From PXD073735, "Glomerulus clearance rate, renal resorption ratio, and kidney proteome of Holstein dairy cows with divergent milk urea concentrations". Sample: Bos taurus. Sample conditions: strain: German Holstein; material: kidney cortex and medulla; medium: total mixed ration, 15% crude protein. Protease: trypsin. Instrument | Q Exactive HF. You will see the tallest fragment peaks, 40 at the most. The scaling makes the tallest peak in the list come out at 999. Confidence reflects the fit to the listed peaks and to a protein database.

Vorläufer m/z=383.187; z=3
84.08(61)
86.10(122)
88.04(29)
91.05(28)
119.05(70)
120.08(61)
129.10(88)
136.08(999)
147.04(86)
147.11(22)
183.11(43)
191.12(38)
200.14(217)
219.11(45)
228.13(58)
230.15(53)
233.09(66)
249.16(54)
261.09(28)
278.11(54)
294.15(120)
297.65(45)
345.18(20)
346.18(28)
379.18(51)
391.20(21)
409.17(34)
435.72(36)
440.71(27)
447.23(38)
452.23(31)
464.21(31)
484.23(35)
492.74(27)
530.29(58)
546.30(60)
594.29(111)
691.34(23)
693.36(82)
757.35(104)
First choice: YNLYGKDM(ox)K
Confidence: 99%
Mods: oxidation on M8
Theoretical neutral mass: 1146.5379 Da
Explained intensity: 78%
Cleavages seen: 7 of 8
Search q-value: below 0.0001
Precursor neutral mass: 1146.539 Da
Residues the ladder does not order: G5-K6
Explained peaks: y1+ (147.11), y2+ (294.15), y3+ (409.17), y5+ (594.29), y5++ (297.65), y6+ (757.35), y6++ (379.18), y7++ (435.72), y8++ (492.74), b2+ (278.11), b3+ (391.20), y1-H2O+ (129.10), y2-CH4SO+ (230.15), y3-CH4SO+ (345.18), y5-CH4SO+ (530.29), y6-CH4SO+ (693.36), y8-NH3++ (484.23), b2-NH3+ (261.09), int. NL-CO (200.14), int. NL (228.13), int. YGKD (464.21), immonium K-NH3 (84.08), immonium L/I (86.10), immonium D (88.04), immonium Y (136.08)